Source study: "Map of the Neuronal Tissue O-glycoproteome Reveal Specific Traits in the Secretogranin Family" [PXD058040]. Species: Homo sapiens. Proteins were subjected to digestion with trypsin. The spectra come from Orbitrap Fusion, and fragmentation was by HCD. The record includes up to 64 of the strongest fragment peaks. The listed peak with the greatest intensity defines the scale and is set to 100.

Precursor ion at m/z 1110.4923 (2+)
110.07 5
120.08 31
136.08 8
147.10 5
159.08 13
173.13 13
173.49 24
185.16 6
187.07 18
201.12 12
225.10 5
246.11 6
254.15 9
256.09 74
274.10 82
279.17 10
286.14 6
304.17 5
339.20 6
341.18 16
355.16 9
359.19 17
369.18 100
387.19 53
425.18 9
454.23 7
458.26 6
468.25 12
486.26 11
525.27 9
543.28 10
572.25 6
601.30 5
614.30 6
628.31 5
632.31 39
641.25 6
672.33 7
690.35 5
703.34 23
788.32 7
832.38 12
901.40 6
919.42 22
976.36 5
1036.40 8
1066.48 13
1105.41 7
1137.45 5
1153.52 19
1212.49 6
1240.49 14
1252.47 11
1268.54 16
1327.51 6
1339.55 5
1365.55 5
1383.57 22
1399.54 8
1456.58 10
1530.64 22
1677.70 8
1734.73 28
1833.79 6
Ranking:
#1 DASIVGFFDDSFSEAHSEFL | 0.99
Mods: none
Elemental formula: C101H138N22O35
Error: +0.2 ppm
Bond coverage: 15 of 19
Protein: Protein disulfide-isomerase A3 (PDIA3, P30101)
Termini: one end was not made by the enzyme
Peak assignments: 369.18 is b4-H2O | 274.10 is b3 | 256.09 is b3-H2O | 387.19 is b4 | 632.31 is y5 | 120.08 is Imm-F | 1734.73 is y15 | 703.34 is y6 | 1383.57 is y12 | 1530.64 is y13 | 919.42 is y8 | 1153.52 is y10 | 187.07 is b2 | 359.19 is a4 | 1268.54 is y11 | 173.13 is internal-SI-CO | 159.08 is a2 | 1066.48 is y9 | 201.12 is internal-SI | 468.25 is b5-H2O | 832.38 is y7 | 486.26 is b5 | 543.28 is b6 | 279.17 is y2 | 425.18 is internal-SEAH | 525.27 is b6-H2O | 1677.70 is y14 | 672.33 is b7-H2O | 246.11 is a3 | 1833.79 is y16 | 458.26 is a5 | 901.40 is y8-H2O | 614.30 is y5-H2O | 304.17 is internal-VGF | 1365.55 is y12-H2O | 110.07 is Imm-H | 225.10 is internal-HS | 690.35 is b7